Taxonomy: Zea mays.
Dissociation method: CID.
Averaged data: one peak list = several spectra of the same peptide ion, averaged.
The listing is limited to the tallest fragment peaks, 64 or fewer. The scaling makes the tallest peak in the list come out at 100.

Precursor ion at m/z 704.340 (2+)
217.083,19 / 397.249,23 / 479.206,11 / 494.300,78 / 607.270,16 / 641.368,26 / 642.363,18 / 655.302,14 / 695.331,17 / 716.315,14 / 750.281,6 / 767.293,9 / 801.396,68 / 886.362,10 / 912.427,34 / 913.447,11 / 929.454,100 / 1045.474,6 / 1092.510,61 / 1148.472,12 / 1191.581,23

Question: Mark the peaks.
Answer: 929.454 [y7]; 494.300 [y4]; 801.396 [y6]; 1092.510 [y8]; 912.427 [y7-NH3]; 641.368 [y5]; 1191.581 [y9]; 397.249 [y3]; 642.363 [y5 M+1]; 695.331 [parent-H2O^2]; 607.270 [b5]; 1148.472 [b9]; 479.206 [b4]; 767.293 [b6]

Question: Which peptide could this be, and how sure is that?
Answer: TDVYQC(+57.02)FPHLK
Probability correct: 99%

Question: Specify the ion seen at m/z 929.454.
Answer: m/z 929.454 is due to y7, that is, the last 7 residues (QCFPHLK), charge 1+.

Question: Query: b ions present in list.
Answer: b4, b5, b6 and b9.